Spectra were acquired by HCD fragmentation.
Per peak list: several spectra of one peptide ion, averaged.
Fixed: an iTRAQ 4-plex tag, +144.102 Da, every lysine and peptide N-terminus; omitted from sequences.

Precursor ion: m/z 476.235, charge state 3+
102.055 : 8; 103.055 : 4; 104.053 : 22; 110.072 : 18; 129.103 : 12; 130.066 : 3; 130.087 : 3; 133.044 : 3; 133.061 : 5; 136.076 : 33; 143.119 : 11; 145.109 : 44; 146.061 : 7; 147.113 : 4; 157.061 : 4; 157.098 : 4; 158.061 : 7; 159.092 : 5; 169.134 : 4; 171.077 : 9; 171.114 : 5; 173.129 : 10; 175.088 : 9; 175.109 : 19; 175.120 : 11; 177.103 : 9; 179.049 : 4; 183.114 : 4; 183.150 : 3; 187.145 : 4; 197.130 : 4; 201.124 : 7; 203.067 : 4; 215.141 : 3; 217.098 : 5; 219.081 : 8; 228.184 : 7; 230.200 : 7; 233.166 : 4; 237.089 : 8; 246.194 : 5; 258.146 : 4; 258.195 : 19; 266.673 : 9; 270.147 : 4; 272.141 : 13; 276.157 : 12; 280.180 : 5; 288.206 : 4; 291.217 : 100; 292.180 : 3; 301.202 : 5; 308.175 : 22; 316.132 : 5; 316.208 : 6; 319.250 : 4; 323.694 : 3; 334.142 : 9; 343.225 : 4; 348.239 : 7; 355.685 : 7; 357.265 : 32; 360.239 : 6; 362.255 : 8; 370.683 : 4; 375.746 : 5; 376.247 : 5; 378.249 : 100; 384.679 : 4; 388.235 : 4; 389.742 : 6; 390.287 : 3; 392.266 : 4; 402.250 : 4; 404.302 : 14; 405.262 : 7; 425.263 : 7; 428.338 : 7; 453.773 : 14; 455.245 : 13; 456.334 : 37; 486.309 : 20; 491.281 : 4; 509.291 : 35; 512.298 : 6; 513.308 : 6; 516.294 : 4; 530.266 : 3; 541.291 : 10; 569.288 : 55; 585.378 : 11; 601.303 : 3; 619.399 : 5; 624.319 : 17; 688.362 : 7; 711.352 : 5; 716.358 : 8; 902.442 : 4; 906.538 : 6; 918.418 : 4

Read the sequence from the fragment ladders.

Given a precursor m/z of 476.235 and a charge of 3+, the neutral mass equals 1425.683 Da.

y fragments, read from the C-terminus, starting with one water and one proton (19.018):
y1 291.217: +272.199 = K(+144.10)
y2 378.249: +87.032 = S
y3 509.291: +131.042 = M
y4 624.319: +115.028 = D
y5 711.352: +87.033 = S
Intact peptide (MH+) less the final y ion: 715.34 = a gap, not read here

Take a proton (1.007) as the start and read the b series from the N-terminus:
b1 308.175: +307.168 = Y with the terminal +144.10
b2 455.245: +147.070 = F
b3 569.288: +114.043 = N
b4 716.358: +147.070 = F
b6 918.418: +202.060 = maybe A + M, or C + V, or D + S; order not shown
What is left from the last b ion to MH+ less water: 490.26 = a gap, not read here

Matched peptide: YFNFSDMSK. Calculated mass: 1425.684 Da.

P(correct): 0.99
Annotated peaks:
ion	m/z
y1	291.217
y2	378.249
y3	509.291
y4	624.319
y5	711.352
b1	308.175
b2	455.245
b3	569.288
b4	716.358
b6	918.418
y2-H2O	360.239
y3-H2O	491.281
a1	280.180
a3	541.291
a4	688.362
internal SD	203.067
internal MS	219.081
imm(M)	104.053
imm(Y)	136.076
intact tag	145.109